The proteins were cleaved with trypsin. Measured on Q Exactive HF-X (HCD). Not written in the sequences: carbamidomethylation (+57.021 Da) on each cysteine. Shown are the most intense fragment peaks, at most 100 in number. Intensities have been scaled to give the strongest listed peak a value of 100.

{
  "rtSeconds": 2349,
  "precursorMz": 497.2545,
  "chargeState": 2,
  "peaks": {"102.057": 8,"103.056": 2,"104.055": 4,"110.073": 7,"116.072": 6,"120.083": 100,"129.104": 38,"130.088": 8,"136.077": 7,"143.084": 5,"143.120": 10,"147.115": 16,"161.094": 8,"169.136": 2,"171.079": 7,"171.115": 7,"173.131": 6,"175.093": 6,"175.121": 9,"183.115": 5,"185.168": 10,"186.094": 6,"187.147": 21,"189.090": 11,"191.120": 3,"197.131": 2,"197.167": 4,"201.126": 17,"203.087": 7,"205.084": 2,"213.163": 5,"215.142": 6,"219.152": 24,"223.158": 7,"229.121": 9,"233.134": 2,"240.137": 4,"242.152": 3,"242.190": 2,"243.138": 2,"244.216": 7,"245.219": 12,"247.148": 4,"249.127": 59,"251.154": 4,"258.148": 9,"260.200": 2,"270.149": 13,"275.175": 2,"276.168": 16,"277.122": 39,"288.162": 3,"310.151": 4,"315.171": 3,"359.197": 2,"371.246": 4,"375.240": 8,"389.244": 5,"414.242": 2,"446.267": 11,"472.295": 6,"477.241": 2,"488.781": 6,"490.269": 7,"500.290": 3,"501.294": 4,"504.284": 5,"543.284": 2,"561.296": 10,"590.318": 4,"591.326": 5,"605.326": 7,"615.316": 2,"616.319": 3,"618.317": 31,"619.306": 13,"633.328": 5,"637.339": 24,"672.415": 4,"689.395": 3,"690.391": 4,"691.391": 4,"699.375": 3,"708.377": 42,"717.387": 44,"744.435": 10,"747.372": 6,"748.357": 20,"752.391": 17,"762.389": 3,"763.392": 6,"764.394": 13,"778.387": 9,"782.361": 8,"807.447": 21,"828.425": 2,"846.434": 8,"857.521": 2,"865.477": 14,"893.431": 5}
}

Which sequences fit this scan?
FEVGDGIEK, almost certain

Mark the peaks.
120.083 (Imm-F); 249.127 (a2); 717.387 (y7); 277.122 (b2); 129.104 (y1-18); 618.317 (y6); 147.115 (y1); 446.267 (y4); 561.296 (y5); 258.148 (y2-18); 130.088 (y1-17); 102.057 (Imm-E); 846.434 (y8); 389.244 (y3); 699.375 (y7-18); 543.284 (y5-18); 828.425 (y8-18); 359.197 (y7^2+)
Further peaks fit a co-eluting peptide: VEFDEPVR (2+, m/z 495.76): 175.121 (y1); 229.121 (b2); 371.246 (y3); 500.290 (y4); 615.316 (y5); 762.389 (y6)